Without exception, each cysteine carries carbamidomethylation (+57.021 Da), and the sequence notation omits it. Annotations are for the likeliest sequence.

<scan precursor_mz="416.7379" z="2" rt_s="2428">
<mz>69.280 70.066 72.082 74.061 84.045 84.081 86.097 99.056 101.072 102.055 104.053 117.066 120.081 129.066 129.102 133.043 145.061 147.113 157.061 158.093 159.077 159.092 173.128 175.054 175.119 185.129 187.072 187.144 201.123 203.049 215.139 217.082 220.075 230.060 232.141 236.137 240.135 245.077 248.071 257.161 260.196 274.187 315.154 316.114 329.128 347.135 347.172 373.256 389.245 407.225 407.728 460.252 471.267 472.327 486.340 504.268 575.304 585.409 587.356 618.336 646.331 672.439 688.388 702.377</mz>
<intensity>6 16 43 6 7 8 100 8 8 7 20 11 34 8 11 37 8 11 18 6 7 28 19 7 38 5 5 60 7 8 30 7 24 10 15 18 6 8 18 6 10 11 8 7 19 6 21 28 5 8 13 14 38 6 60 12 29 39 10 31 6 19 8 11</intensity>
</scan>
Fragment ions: [(175.119, "y1+ +R"), (274.187, "y2+ +V"), (373.256, "y3+ +V"), (486.340, "y4+ +L"), (585.409, "y5+ +V"), (672.439, "y6+ +S"), (248.071, "b2+ +CS"), (347.135, "b3+ +V"), (158.093, "y1-NH3+"), (257.161, "y2-NH3+"), (230.060, "b2-H2O+"), (329.128, "b3-H2O+"), (133.043, "a1+"), (220.075, "a2+"), (72.082, "immonium V"), (86.097, "immonium L/I")]
Assignment: CSVLVVR 0.99
Modifications: only the fixed ones
Precursor error: -2.9 ppm
Explained intensity: 41%
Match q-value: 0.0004

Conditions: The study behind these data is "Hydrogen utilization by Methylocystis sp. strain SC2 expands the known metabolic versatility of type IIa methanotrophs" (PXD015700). This sample is of Methylocystis hydrogenophila origin. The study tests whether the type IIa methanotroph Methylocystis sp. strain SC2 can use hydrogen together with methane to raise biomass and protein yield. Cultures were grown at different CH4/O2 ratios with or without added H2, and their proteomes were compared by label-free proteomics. Conditions of this sample: strain: SC2; material: cells. Proteins were digested with trypsin. The instrument used was Q Exactive.